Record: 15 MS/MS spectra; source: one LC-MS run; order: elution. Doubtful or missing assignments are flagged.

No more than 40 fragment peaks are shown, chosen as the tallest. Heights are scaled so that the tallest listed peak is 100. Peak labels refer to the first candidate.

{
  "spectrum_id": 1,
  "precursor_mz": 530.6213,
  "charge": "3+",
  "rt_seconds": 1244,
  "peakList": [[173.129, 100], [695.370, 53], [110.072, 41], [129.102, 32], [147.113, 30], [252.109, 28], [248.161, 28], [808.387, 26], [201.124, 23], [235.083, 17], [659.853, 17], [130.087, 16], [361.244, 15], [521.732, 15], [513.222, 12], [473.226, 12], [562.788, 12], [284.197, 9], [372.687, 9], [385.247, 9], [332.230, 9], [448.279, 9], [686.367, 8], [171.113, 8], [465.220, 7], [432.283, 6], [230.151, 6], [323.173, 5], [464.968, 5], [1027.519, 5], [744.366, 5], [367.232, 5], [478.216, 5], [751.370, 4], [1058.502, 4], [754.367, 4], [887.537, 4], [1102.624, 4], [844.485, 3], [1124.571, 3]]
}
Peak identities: 129.10 is y1-H2O; 130.09 is y1-NH3; 147.11 is y1; 171.11 is internal IG; 173.13 is a2; 201.12 is b2; 332.23 is y3; 659.85 is y12 2+; 686.37 is y13-H2O 2+; 695.37 is y13 2+; 887.54 is y8; 1102.62 is y10
ID: SIASESQENKAIGKK (strong, 90%)

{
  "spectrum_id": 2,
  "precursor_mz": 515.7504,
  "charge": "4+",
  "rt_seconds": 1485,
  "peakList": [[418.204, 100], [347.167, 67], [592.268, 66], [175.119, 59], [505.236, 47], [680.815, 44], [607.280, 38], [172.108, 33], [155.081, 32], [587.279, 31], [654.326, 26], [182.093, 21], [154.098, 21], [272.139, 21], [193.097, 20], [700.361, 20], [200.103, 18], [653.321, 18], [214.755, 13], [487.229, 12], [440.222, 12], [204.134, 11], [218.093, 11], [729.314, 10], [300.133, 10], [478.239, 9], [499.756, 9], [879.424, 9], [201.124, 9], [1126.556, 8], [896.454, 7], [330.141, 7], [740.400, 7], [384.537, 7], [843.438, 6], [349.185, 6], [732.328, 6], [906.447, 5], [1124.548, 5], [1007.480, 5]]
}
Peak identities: 204.13 is y2; 478.24 is y8 2+; 587.28 is b6; 607.28 is y10 2+; 680.82 is y11 2+; 700.36 is b7
ID: AKGESNIFEESQERNHGK (strong, 90%)

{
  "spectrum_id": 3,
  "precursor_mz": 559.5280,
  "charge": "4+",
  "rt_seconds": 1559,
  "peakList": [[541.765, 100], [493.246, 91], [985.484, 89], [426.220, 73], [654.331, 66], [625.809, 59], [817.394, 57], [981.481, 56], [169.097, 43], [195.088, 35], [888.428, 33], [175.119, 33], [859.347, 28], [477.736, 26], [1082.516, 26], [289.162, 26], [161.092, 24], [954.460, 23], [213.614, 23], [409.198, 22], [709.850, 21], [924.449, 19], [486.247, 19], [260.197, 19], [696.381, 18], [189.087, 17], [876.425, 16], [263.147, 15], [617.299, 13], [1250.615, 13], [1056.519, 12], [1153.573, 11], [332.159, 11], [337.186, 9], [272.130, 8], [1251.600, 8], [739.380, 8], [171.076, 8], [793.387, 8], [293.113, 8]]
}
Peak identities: 161.09 is a2; 169.10 is internal PA; 171.08 is b2-H2O; 175.12 is y1; 189.09 is b2; 213.61 is y3 2+; 263.15 is y4 2+; 272.13 is y2-NH3; 289.16 is y2; 293.11 is internal YE; 332.16 is internal PAY; 337.19 is internal PAPA; 409.20 is y6 2+; 426.22 is y3; 477.74 is b8 2+; 493.25 is y8 2+; 541.77 is b9 2+; 617.30 is b11-NH3 2+; 625.81 is b11 2+; 654.33 is y5; 696.38 is b6; 709.85 is b13 2+; 817.39 is y6; 888.43 is y7; 954.46 is b8; 985.48 is y8; 1056.52 is y9; 1082.52 is b9; 1153.57 is y10; 1250.62 is b11
ID: TSTLRHEEQPAPAYEVHNR (very strong, 99%)

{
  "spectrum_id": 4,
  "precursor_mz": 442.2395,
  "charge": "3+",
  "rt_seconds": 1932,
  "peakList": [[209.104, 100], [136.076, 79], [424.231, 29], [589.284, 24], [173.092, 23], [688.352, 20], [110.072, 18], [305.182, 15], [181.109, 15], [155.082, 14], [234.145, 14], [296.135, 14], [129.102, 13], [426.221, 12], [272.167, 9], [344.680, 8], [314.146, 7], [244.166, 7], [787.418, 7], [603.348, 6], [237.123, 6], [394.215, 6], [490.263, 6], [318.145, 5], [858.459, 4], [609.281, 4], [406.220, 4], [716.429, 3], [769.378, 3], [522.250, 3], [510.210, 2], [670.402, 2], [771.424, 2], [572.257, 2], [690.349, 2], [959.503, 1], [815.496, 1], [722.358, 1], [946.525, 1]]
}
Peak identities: 110.07 is immonium H; 129.10 is y1-H2O; 237.12 is y4-NH3 2+; 296.14 is b6-H2O 2+; 490.26 is y4; 510.21 is b5; 603.35 is y5; 609.28 is b6; 716.43 is y6; 722.36 is b7; 815.50 is y7; 946.53 is y8
ID: SPGHMVILNQTK (strong, 90%)
Further peaks fit a co-eluting peptide: EAYTAVVYHNR (3+), giving 426.22 is y3; 589.28 is y4; 688.35 is y5; 787.42 is y6; 858.46 is y7; 959.50 is y8

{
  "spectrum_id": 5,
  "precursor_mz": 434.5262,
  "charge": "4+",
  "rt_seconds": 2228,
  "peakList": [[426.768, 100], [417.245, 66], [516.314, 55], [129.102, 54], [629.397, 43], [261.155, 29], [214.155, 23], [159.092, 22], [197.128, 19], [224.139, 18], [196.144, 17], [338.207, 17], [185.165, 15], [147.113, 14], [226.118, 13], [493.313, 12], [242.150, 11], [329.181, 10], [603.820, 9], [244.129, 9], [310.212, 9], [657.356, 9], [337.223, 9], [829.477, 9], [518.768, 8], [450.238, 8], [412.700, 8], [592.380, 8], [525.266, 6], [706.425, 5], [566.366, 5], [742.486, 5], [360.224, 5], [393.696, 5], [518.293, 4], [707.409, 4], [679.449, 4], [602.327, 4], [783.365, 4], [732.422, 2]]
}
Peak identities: 129.10 is y1-H2O; 147.11 is y1; 244.13 is y2-NH3; 261.16 is y2; 518.29 is y4; 566.37 is b6-NH3; 732.42 is y6; 829.48 is y7
ID: VKGGLKPLIPTLEKNK (strong, 90%)

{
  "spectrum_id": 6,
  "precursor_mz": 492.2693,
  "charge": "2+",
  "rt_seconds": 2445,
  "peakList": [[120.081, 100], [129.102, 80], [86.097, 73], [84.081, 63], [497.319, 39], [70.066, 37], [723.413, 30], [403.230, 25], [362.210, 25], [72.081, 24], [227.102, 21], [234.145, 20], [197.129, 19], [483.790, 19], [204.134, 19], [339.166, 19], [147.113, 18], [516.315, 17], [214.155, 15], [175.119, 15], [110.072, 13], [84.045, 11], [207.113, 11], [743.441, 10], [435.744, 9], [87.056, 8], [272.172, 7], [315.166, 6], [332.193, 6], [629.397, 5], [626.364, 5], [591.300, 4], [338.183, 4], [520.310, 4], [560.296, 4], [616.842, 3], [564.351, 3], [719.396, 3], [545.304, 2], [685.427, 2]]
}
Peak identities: 70.07 is immonium P; 84.05 is immonium E-H2O; 84.08 is immonium K-NH3; 120.08 is immonium F; 175.12 is y1; 272.17 is y2; 362.21 is y6 2+; 435.74 is y7 2+; 497.32 is y4; 626.36 is y5; 723.41 is y6
ID: (+42.01)-AFPEPKPR (very strong, 99%)
Further peaks fit a co-eluting peptide: QLNLIAQGK (2+), giving 147.11 is y1; 204.13 is y2; 332.19 is y3; 403.23 is y4; 516.32 is y5; 629.40 is y6; 743.44 is y7

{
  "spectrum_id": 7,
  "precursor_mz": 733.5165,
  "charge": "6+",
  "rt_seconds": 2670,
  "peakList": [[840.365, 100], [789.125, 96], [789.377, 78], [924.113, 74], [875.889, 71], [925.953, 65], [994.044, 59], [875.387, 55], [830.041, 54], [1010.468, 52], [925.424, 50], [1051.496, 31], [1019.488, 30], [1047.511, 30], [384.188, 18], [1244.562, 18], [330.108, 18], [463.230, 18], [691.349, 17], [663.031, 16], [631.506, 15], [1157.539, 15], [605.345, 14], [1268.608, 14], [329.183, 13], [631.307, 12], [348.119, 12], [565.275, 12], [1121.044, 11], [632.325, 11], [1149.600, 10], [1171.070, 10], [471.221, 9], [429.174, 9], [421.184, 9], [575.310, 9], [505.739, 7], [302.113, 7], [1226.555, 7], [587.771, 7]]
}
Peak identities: 384.19 is internal PSAQ; 421.18 is internal PHAD; 505.74 is b10 2+; 605.35 is y5; 840.37 is b8; 925.95 is y16 2+; 1010.47 is b10; 1051.50 is y28 3+; 1157.54 is b11; 1171.07 is y20 2+; 1226.56 is b12-H2O; 1244.56 is b12
ID: FGSPHADQLGFSPSAQPHGHTFNQSSSSQWRQDALSSQRK (weak, 60%); another sequence or form (weak, 40%)

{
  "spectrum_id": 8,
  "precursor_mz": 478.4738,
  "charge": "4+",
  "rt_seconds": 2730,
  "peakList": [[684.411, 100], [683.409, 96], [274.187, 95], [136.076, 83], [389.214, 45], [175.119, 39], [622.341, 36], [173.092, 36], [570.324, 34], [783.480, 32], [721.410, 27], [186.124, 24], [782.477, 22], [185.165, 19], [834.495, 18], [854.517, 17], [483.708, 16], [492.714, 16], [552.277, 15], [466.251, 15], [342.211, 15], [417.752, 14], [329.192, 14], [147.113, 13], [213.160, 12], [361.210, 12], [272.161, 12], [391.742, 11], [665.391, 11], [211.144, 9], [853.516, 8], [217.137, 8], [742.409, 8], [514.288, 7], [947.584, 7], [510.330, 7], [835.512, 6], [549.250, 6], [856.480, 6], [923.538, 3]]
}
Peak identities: 136.08 is immonium Y; 175.12 is y1; 186.12 is b2; 274.19 is y2; 389.21 is y3; 483.71 is b9-H2O 2+; 492.71 is b9 2+; 549.25 is b10 2+; 552.28 is y4
ID: GKQMEDGHTLFDYDVR (strong, 90%)
Further peaks fit a co-eluting peptide: AGNNMLLVGVHGPR (3+), giving 329.19 is y3; 466.25 is y4; 622.34 is y6; 721.41 is y7; 834.50 is y8

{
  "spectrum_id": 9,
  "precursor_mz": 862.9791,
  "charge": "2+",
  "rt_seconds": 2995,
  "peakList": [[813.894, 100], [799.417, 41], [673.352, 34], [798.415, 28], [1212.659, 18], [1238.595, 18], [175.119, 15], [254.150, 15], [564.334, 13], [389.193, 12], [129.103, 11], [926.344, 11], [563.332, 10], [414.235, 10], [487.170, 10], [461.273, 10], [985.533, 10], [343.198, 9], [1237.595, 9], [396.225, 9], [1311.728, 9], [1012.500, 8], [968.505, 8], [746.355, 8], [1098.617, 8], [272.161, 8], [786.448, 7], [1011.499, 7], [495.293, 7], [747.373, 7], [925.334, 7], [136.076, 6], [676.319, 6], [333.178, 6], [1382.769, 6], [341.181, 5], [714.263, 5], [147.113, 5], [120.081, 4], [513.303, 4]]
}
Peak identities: 129.10 is y1-H2O; 147.11 is y1; 254.15 is b3-H2O; 272.16 is b3; 333.18 is y3; 341.18 is internal PDK; 343.20 is b4; 396.23 is b5-H2O; 414.24 is b5; 461.27 is y4; 495.29 is b6-H2O; 513.30 is b6; 673.35 is y6; 968.51 is y9-NH3; 985.53 is y9; 1098.62 is y10; 1212.66 is y11; 1311.73 is y12; 1382.77 is y13
ID: GTLAAVNIQALPDKGEK (very strong, 99%)

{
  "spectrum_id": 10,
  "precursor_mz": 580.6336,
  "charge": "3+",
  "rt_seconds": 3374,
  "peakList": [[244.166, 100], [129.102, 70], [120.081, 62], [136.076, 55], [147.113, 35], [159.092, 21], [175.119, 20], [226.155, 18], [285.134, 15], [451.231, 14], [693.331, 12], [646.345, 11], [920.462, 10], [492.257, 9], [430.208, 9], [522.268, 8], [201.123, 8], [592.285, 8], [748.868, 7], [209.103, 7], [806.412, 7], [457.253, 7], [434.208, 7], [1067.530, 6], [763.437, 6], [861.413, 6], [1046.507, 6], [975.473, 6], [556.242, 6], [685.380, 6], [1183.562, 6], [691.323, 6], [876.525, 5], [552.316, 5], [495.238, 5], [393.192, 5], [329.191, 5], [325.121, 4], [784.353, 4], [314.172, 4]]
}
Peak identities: 120.08 is immonium F; 129.10 is y1-H2O; 147.11 is y1; 159.09 is immonium W; 209.10 is internal HA; 226.16 is y2-H2O; 244.17 is y2; 314.17 is b3; 430.21 is internal KWD; 451.23 is b4; 522.27 is b5; 693.33 is b7; 748.87 is b13 2+; 806.41 is b8; 920.46 is b9; 1067.53 is b10
ID: (+42.01)-TAVHAGNINFKWDPK (very strong, 99%)

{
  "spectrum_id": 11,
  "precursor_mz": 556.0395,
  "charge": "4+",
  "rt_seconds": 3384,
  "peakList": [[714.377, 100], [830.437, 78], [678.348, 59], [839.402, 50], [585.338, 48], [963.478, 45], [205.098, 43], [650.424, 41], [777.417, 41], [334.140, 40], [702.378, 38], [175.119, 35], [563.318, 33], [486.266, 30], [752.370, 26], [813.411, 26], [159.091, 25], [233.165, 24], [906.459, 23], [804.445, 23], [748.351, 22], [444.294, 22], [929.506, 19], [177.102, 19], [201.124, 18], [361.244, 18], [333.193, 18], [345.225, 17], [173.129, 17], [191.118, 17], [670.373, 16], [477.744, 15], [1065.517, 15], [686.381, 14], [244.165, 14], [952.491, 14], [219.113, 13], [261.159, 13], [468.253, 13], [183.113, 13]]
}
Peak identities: 175.12 is y1; 191.12 is a2; 219.11 is b2; 345.23 is y3; 444.29 is y4; 702.38 is y6; 813.41 is y7-NH3; 830.44 is y7; 929.51 is y8; 1065.52 is b11
ID: FAGAHLGPEGQNLVQEEVVAR (strong, 90%)

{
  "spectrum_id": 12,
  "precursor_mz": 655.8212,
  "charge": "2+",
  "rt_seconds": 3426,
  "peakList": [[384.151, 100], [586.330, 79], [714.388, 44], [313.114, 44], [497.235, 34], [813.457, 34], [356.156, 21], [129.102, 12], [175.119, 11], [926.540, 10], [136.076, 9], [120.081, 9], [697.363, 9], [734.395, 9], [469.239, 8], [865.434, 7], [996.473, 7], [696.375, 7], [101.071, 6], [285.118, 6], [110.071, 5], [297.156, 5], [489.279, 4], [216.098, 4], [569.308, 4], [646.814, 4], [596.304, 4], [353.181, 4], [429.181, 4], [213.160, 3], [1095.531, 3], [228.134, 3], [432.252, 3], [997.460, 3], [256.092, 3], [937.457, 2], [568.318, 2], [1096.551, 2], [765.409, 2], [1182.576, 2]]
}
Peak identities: 101.07 is a1; 120.08 is immonium F; 175.12 is y1; 216.10 is b2; 297.16 is b3-H2O; 429.18 is b4-NH3; 646.81 is precursor-H2O 2+; 734.40 is y6; 865.43 is y7; 996.47 is y8; 1182.58 is y10
ID: QSVMMFGQNLR (strong, 90%)

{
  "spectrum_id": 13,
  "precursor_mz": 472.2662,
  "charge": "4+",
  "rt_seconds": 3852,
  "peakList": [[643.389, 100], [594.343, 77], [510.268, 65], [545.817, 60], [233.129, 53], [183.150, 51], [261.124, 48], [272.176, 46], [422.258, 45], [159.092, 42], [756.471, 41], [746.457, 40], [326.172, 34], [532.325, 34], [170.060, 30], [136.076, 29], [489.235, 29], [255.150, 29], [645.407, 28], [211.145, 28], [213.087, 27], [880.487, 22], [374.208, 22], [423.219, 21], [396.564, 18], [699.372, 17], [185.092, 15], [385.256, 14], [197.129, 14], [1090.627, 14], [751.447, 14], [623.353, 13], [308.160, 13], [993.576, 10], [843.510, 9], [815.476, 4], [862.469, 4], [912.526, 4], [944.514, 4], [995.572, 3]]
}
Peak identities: 136.08 is immonium Y; 185.09 is a2; 213.09 is b2; 308.16 is b3-H2O; 326.17 is b3; 374.21 is internal IPY; 396.56 is y10 3+; 510.27 is y4; 545.82 is y9 2+; 594.34 is y10 2+; 623.35 is y5; 699.37 is b6; 751.45 is y6; 880.49 is y7; 993.58 is y8; 1090.63 is y9
ID: DPIPYLPPLEKLPHEK (very strong, 99%)

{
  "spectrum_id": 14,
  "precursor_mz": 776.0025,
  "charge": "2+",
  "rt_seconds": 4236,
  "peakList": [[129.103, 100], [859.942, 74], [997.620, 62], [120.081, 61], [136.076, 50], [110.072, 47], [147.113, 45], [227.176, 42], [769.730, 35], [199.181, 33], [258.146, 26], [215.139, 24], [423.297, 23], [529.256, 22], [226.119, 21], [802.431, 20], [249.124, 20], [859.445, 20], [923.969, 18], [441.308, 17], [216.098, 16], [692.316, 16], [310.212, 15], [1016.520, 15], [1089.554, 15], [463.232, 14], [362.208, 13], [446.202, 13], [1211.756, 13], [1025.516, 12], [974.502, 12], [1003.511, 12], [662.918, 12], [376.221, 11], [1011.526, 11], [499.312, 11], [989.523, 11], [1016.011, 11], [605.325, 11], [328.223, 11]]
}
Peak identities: 129.10 is y1-H2O; 147.11 is y1; 199.18 is a2; 227.18 is b2; 310.21 is internal LLT-H2O; 328.22 is internal LLT; 423.30 is b4-H2O; 441.31 is b4; 499.31 is y9 2+; 662.92 is y12 2+; 997.62 is y9; 1211.76 is y11
ID: LLLTLPLLRQTAAK (strong, 90%)

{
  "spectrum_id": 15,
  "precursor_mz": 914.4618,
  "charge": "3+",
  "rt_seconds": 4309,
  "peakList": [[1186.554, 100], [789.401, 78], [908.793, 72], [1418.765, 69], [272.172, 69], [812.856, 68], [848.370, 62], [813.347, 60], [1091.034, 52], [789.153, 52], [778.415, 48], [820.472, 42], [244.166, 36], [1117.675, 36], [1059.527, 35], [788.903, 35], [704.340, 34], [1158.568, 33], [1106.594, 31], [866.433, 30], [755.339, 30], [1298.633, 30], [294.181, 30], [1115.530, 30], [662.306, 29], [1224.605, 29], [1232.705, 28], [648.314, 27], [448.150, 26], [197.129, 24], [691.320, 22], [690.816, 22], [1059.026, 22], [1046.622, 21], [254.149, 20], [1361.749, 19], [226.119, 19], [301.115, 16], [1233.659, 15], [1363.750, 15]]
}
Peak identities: 197.13 is y3 2+; 294.18 is y2; 662.31 is b11 2+; 690.82 is b12 2+; 691.32 is b12 2+ isotope; 704.34 is b6; 755.34 is b13 2+; 778.42 is y14 2+; 789.40 is y21 3+; 812.86 is b14 2+; 820.47 is y7; 848.37 is b15 2+; 908.79 is precursor-NH3 3+; 1046.62 is y9; 1115.53 is b9; 1117.68 is y10; 1186.55 is b10; 1224.61 is b22 2+; 1232.71 is y11; 1361.75 is y12; 1418.77 is y13
ID: LFDRGDFYTAHGEDALLAAREVFK (strong, 90%)

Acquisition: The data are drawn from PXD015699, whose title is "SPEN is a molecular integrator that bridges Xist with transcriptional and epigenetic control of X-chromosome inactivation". This sample is of Mus musculus origin. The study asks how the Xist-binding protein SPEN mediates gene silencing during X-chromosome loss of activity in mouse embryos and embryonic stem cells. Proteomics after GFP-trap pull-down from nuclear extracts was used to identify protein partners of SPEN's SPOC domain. Sample conditions: material: nuclear extract; extract: GFP-trap immunoprecipitate. Digestion protease: trypsin. The spectra come from Q Exactive HF-X, and fragmentation was by HCD.